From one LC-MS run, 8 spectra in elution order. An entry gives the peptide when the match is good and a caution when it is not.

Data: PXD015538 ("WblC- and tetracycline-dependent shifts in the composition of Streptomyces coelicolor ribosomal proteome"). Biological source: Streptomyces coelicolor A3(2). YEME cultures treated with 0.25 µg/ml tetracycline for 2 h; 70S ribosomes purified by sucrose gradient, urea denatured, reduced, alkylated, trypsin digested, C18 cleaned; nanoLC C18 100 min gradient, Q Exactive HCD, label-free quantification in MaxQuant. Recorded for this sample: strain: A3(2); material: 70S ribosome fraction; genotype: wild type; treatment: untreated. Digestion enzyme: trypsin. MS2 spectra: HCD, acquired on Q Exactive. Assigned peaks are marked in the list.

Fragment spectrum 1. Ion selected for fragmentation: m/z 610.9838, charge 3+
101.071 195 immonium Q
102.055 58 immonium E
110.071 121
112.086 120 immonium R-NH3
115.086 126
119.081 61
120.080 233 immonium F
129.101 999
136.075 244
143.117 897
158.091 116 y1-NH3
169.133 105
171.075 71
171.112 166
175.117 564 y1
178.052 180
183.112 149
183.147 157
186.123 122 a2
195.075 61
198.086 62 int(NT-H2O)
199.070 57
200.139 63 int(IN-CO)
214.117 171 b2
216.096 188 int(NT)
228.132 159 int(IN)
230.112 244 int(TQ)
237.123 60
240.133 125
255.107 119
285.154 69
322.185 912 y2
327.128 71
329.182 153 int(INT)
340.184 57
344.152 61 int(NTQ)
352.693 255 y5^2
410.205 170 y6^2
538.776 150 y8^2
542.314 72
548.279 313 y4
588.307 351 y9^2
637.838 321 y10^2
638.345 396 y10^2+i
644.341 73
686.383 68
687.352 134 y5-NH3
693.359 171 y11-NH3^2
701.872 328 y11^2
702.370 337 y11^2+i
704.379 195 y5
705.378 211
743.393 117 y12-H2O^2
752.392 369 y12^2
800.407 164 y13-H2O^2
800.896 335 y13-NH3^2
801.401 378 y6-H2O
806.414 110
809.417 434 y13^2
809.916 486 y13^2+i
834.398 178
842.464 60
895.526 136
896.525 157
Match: [Carbamyl]-GINTQVVKEDRPEFR
Certainty: moderate, 80%
Could also be: none close

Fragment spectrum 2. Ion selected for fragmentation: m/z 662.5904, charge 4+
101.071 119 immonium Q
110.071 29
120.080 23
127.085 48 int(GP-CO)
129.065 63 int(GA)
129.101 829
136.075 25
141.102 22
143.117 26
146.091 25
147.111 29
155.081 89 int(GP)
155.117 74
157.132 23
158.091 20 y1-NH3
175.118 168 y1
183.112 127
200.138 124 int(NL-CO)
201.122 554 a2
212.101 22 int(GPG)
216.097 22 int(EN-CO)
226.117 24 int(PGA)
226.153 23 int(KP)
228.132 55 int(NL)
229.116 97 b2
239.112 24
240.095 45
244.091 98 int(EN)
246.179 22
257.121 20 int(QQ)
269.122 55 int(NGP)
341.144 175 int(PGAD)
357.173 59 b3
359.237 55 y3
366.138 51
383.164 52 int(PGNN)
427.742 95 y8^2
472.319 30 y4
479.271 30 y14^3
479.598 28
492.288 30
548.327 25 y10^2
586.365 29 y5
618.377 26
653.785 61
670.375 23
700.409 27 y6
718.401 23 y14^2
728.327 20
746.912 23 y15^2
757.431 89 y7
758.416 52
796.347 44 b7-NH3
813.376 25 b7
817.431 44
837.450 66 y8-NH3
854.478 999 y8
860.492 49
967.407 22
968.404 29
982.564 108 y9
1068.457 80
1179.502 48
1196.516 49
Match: N[Deamidated]LQQGDRVENGPGADIKPGNNLALR
Certainty: moderate, 65%
Could also be: NLQ[Deamidated]QGDRVENGPGADIKPGNNLALR [very weak, 25%]
Same sequence; the site is what is uncertain.

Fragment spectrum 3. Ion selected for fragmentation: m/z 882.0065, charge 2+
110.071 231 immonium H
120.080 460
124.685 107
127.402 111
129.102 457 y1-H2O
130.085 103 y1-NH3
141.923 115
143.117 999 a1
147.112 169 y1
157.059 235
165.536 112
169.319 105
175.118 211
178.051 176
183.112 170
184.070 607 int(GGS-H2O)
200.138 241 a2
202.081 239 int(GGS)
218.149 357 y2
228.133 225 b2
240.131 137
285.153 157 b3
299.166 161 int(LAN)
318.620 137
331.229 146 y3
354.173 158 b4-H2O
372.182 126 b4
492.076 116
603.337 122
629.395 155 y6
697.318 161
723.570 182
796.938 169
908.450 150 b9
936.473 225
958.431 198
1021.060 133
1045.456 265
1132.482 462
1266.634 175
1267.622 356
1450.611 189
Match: [Carbamidomethyl]-LGGSAAHEKLLLANLAK
Certainty: moderate, 70%
Could also be: none close

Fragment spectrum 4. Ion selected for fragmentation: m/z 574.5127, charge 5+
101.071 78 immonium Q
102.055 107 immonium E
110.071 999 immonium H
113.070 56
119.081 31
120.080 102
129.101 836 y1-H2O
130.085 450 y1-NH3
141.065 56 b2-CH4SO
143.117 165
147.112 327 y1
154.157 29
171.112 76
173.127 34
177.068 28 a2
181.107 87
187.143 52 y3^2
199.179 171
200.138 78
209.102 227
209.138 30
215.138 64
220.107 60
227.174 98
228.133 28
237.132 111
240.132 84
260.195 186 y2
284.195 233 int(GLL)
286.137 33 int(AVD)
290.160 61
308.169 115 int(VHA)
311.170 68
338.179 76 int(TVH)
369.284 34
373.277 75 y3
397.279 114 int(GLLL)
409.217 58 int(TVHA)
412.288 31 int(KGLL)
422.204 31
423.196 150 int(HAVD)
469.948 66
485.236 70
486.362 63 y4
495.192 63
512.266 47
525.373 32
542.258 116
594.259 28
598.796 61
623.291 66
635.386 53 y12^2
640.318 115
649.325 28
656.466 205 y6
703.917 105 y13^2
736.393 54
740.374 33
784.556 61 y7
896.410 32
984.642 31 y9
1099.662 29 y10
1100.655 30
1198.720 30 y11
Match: M[Oxidation]GNERVTTQNLTVHAVDAEKGLLLIK at M+2
Certainty: strong, 85%
Could also be: none close

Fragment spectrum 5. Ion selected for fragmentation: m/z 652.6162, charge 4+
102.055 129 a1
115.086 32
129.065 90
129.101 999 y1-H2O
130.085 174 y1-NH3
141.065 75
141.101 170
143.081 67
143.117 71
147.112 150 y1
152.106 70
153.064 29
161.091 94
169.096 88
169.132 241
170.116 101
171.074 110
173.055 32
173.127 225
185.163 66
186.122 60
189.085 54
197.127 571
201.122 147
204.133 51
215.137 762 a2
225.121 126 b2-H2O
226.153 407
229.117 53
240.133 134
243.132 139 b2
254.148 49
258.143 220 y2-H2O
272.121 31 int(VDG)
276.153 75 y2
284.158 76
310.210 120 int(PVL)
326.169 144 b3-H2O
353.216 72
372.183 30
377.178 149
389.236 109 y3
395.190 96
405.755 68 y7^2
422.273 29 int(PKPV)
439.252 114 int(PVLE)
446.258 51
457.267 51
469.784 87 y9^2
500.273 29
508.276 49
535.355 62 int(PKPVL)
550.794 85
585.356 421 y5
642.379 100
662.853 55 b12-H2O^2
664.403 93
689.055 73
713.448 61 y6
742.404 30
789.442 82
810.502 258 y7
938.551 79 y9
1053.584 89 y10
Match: ELTSLGLK[Carbamidomethyl]EAKDLVDGAPKPVLEK
Certainty: very weak, 15%
Could also be: ELTSLGLKEAK[Carbamidomethyl]DLVDGAPKPVLEK [very weak, 15%]
Same sequence; the site is what is uncertain.

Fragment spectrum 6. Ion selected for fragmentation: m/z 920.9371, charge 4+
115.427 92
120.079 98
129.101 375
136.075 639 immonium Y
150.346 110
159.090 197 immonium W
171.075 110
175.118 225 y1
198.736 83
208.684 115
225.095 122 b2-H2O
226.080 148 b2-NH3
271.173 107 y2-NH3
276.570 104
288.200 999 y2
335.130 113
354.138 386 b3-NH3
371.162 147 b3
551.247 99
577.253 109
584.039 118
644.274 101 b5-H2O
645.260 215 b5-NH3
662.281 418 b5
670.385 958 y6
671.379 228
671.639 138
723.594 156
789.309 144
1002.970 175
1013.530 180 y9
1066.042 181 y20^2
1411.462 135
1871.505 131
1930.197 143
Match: QNQYQPMSTEDQVVSVWAGTTGKMDEVPVADIR at M+1
Certainty: weak, 60%
Could also be: none close

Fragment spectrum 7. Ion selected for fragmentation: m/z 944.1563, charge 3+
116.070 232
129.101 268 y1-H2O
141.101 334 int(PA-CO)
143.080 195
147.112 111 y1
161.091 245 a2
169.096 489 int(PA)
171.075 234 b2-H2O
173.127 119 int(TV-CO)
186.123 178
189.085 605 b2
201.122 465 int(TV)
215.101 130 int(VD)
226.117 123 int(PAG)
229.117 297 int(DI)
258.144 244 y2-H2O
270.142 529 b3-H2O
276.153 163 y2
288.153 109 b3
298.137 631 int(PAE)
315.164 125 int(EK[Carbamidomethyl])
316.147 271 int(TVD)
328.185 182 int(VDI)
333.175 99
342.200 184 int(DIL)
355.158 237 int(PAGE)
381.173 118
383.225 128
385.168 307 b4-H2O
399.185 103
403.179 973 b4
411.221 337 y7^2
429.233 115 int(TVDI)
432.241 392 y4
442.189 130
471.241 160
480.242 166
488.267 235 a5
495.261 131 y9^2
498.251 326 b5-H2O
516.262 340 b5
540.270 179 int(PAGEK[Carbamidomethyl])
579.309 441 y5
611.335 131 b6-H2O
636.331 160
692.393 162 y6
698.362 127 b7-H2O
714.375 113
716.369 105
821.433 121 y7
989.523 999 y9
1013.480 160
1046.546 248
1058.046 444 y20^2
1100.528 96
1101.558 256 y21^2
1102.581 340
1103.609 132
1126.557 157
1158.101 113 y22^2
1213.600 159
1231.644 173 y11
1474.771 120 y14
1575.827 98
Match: STVDILSPAGEK[Carbamidomethyl]TGSVELPAEIFGVEK
Certainty: weak, 60%
Could also be: STVDILSPAGE[Carbamidomethyl]KTGSVELPAEIFGVEK [very weak, 10%]
Same sequence; the site is what is uncertain.

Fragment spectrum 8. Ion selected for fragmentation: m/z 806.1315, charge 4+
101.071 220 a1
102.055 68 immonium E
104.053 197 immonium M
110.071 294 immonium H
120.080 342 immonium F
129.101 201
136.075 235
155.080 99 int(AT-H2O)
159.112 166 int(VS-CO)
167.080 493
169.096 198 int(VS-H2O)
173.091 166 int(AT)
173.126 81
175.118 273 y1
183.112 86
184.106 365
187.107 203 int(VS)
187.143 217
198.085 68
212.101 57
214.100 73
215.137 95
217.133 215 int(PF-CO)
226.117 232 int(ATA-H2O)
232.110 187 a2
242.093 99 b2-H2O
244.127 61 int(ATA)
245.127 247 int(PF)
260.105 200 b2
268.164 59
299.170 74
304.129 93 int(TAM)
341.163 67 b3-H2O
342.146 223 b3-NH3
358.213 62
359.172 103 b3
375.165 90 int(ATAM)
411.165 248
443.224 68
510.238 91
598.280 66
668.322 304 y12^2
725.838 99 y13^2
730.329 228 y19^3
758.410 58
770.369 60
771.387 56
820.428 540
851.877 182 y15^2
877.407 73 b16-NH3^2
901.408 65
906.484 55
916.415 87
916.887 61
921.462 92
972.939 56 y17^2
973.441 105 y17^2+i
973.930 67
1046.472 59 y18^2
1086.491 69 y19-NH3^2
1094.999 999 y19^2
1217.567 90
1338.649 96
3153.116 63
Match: QMVSVATAMIPFLEHDDANRALMGANMMR at M+1
Certainty: strong, 90%
Could also be: none close